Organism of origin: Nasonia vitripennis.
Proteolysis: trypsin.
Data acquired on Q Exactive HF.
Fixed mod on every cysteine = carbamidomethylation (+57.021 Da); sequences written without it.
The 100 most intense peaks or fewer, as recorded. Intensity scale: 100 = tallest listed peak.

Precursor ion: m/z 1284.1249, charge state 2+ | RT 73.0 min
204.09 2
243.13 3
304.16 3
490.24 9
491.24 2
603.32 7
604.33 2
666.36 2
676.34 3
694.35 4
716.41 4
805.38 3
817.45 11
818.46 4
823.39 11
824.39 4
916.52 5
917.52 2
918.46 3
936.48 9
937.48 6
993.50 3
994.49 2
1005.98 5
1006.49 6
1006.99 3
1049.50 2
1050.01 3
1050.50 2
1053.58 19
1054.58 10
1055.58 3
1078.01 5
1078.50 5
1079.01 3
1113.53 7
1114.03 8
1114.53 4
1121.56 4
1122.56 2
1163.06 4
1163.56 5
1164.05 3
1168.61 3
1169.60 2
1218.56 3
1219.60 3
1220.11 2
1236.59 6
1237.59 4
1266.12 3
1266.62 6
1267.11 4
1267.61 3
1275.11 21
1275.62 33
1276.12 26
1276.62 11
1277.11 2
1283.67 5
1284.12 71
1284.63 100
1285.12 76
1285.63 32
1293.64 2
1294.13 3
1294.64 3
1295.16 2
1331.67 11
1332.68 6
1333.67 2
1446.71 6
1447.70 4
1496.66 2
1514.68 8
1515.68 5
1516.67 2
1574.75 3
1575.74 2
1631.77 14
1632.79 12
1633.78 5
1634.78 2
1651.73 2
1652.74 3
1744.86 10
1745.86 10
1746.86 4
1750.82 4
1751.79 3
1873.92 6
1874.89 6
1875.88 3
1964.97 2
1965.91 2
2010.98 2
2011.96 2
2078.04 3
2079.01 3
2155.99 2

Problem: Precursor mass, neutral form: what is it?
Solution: By the relation M = (m/z − 1.00728) × 2, M is 2566.235 Da.

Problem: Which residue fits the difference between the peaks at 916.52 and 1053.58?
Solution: The peaks are 137.06 apart, matching histidine (H) with residue mass 137.06.

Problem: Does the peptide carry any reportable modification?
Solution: No modifications to list.

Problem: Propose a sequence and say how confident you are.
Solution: ELVAGSHELGQDYDHVTLLWER (99%)

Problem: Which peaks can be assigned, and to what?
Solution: 243.13 is b(2); 304.16 is y(2); 490.24 is y(3); 491.24 is y(3) iso1; 603.32 is y(4); 604.33 is y(4) iso1; 666.36 is a(7); 676.34 is b(7)-H2O; 694.35 is b(7); 716.41 is y(5); 805.38 is b(8)-H2O; 817.45 is y(6); 818.46 is y(6) iso1; 823.39 is b(8); 824.39 is b(8) iso1; 916.52 is y(7); 918.46 is b(9)-H2O; 936.48 is b(9); 937.48 is b(9) iso1; 993.50 is b(10); 1005.98 is y(16)++; 1006.49 is y(16)++ iso1; 1006.99 is y(16)++ iso2; 1049.50 is y(17)++; 1050.01 is y(17)++ iso1; 1053.58 is y(8); 1054.58 is y(8) iso1; 1078.01 is y(18)++; 1078.50 is y(18)++ iso1; 1079.01 is y(18)++ iso2; 1113.53 is y(19)++; 1114.03 is y(19)++ iso1; 1114.53 is y(19)++ iso2; 1121.56 is b(11); 1122.56 is b(11) iso1; 1163.06 is y(20)++; 1163.56 is y(20)++ iso1; 1164.05 is y(20)++ iso2; 1168.61 is y(9); 1169.60 is y(9) iso1; 1218.56 is b(12)-H2O; 1219.60 is y(21)++; 1220.11 is y(21)++ iso1; 1236.59 is b(12); 1237.59 is b(12) iso1; 1275.11 is parent-H2O++; 1275.62 is parent-H2O++ iso1; 1276.12 is parent-H2O++ iso2; 1276.62 is parent-H2O++ iso3; 1284.12 is parent++; 1284.63 is parent++ iso1; 1285.12 is parent++ iso2; 1285.63 is parent++ iso3; 1331.67 is y(10); 1332.68 is y(10) iso1; 1446.71 is y(11); 1447.70 is y(11) iso1; 1496.66 is b(14)-H2O; 1514.68 is b(14); 1515.68 is b(14) iso1; 1516.67 is b(14) iso2; 1574.75 is y(12); 1631.77 is y(13); 1632.79 is y(13) iso1; 1633.78 is y(13) iso2; 1634.78 is y(13) iso3; 1651.73 is b(15); 1652.74 is b(15) iso1; 1744.86 is y(14); 1745.86 is y(14) iso1; 1746.86 is y(14) iso2; 1750.82 is b(16); 1873.92 is y(15); 2010.98 is y(16); 2078.04 is b(19)

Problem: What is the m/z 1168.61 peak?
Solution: The peak at m/z 1168.61 is assigned to y(9), which represents the last 9 residues (DHVTLLWER), charge 1+.

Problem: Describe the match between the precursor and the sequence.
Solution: The computed m/z is 1284.1299; the error is therefore -3.9 ppm.

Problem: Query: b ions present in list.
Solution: b2, b7, b8, b9, b10, b11, b12, b14, b15, b16 and b19.